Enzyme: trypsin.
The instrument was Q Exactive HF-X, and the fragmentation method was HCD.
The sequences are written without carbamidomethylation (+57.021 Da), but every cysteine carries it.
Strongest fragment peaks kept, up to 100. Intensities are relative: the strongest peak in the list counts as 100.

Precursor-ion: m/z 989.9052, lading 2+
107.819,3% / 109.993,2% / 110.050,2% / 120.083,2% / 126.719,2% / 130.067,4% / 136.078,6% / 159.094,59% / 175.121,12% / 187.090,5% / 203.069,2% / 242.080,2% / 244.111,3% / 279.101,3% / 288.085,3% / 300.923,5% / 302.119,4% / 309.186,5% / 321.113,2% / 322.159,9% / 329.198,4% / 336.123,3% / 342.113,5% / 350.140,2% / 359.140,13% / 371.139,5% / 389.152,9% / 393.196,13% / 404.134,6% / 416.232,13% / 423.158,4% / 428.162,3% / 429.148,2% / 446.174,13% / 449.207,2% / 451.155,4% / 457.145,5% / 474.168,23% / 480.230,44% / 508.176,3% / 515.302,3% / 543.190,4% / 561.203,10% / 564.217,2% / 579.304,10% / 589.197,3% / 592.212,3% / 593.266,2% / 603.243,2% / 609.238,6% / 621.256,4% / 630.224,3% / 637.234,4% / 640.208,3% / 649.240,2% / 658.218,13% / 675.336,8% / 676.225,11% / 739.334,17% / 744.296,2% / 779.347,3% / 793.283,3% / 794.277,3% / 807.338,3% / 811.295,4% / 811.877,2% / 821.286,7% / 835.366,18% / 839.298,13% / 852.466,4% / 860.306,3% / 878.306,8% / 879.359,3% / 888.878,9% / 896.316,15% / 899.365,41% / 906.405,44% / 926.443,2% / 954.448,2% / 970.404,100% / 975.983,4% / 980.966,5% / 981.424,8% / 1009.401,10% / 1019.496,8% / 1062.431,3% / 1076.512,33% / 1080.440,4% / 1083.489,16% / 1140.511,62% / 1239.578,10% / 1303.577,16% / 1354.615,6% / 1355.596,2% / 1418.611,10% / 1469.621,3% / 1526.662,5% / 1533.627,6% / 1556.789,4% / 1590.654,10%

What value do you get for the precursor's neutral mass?
1977.796 Da, i.e. (m/z − 1.00728) × 2.

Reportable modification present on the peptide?
Yes, specifically oxidation on M16.

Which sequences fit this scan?
SDWGDDYGIACCVSAM[Oxidation]R
Conf.: 99%

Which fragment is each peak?
y1 (175.121); y2 (322.159); y3 (393.196); y4 (480.230); y5 (579.304); y6 (739.334); y7 (899.365); y8 (970.404); y9 (1083.489); y10 (1140.511); y11 (1303.577); y12 (1418.611); y13 (1533.627); y14 (1590.654); y15++ (888.878); b2 (203.069); b3 (389.152); b4 (446.174); b5 (561.203); b6 (676.225); b7 (839.298); b8 (896.316); b9 (1009.401); b10 (1080.440); y3-CH4SO (329.198); y4-CH4SO (416.232); y5-CH4SO (515.302); y6-CH4SO (675.336); y7-CH4SO (835.366); y8-CH4SO (906.405); y9-CH4SO (1019.496); y10-CH4SO (1076.512); y11-CH4SO (1239.578); y14-CH4SO (1526.662); b3-H2O (371.139); b4-H2O (428.162); b5-H2O (543.190); b6-H2O (658.218); b7-H2O (821.286); b8-H2O (878.306); b10-H2O (1062.431); a7 (811.295); internal WG (244.111); internal DY (279.101); internal GDD (288.085); internal DW (302.119); internal DYG (336.123); internal DWG (359.140); internal DYGI (449.207); internal GDDY (451.155); internal DWGD (474.168); imm. Y (136.078); imm. W (159.094)